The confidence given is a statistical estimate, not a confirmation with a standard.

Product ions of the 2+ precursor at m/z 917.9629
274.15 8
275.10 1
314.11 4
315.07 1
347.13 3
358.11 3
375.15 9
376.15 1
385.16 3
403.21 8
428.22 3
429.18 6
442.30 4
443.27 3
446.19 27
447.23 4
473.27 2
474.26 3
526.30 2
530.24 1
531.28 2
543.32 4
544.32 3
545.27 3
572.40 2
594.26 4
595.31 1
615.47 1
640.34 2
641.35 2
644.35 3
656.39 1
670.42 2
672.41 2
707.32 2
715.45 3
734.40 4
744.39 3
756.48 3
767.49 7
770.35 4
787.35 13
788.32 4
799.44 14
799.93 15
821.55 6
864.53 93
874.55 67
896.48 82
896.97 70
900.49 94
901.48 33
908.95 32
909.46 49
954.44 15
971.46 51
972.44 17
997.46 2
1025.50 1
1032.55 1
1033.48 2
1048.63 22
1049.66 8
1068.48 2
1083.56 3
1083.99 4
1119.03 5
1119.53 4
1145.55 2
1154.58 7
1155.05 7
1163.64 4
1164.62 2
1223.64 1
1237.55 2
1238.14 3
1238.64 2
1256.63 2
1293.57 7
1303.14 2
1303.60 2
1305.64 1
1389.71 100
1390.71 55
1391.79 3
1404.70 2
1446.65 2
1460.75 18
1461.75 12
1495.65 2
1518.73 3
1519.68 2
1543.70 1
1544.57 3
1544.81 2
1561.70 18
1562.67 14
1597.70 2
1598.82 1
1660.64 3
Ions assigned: 274.15 y2+ +VR, 670.42 y6+, 767.49 y7+ +P, 864.53 y8+ +P, 1048.63 y10+ +LA, 1163.64 y11+ +D, 1389.71 y13+ +PE, 1460.75 y14+ +A, 799.44 y15++ +H, 375.15 b3+ +(+43.01)-GHH, 446.19 b4+ +A, 543.32 b5+ +P, 672.41 b6+ +E, 787.35 b7+ +D, 900.49 b8+ +L, 971.46 b9+ +A, 1068.48 b10+ +P, 1561.70 b15+, 1145.55 y11-H2O+, 358.11 b3-NH3+, 428.22 b4-H2O+, 429.18 b4-NH3+, 954.44 b9-NH3+, 1543.70 b15-H2O+, 347.13 a3+, 644.35 a6+, 908.95 precursor-H2O++, 376.15 b3+ iso1, 447.23 b4+ iso1, 788.32 b7+ iso1, 901.48 b8+ iso1, 972.44 b9+ iso1, 1049.66 y10+ iso1, 1164.62 y11+ iso1, 1390.71 y13+ iso1, 1461.75 y14+ iso1, 1562.67 b15+ iso1
Assignment: (+43.01)-GHHAPEDLAPPPAIDVR
Est. probability: 0.75
Neutral mass: 1833.911 Da

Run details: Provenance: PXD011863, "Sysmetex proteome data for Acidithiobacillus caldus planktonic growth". This one is from Acidithiobacillus caldus. Sample conditions: material: planktonic cells. Peptides were produced with trypsin as the protease. Spectrometer: LTQ Orbitrap Elite. Fragment m/z values are accurate only to about 0.5.